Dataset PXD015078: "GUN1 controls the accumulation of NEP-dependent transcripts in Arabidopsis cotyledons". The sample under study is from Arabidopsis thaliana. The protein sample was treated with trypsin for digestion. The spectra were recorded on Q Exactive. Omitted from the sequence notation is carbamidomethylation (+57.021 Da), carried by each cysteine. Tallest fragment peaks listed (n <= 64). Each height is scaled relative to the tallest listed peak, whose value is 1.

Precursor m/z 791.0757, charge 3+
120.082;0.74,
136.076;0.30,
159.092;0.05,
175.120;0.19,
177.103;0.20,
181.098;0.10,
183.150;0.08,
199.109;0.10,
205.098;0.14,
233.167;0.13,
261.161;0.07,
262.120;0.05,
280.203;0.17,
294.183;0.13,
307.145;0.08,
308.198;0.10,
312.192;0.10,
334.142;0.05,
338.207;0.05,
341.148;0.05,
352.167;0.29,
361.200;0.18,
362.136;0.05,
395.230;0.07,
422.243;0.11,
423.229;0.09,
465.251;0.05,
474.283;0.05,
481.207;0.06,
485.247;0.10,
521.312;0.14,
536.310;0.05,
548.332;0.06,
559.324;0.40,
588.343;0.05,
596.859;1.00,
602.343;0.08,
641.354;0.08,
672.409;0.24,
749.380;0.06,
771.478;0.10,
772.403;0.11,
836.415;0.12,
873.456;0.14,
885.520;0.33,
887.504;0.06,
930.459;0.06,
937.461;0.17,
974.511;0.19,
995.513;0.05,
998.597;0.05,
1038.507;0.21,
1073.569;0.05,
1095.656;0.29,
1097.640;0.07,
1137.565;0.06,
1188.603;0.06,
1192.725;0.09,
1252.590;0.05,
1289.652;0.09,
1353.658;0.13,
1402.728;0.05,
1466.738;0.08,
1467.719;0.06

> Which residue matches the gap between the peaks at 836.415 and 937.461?
Observed 101.046, residue mass 101.048, matched to threonine (T).

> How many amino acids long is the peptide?
Number of residues: 20.

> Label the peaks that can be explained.
175.120 -> y1; 361.200 -> y2; 474.283 -> y3; 602.343 -> y4; 749.380 -> y5; 836.415 -> y6; 937.461 -> y7; 1038.507 -> y8; 1353.658 -> y11; 1466.738 -> y12; 205.098 -> b2; 352.167 -> b3; 465.251 -> b4; 873.456 -> y7-CH4SO; 974.511 -> y8-CH4SO; 1188.603 -> y10-CH4SO; 1289.652 -> y11-CH4SO; 177.103 -> a2; 294.183 -> internal-PTI-H2O; 312.192 -> internal-PTI; 641.354 -> internal-PTIITD; 120.082 -> F immonium; 159.092 -> W immonium

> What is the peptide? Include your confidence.
GFFIEPTIITDVTTSM(ox)QIWR - secure

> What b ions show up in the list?
b2, b3 and b4.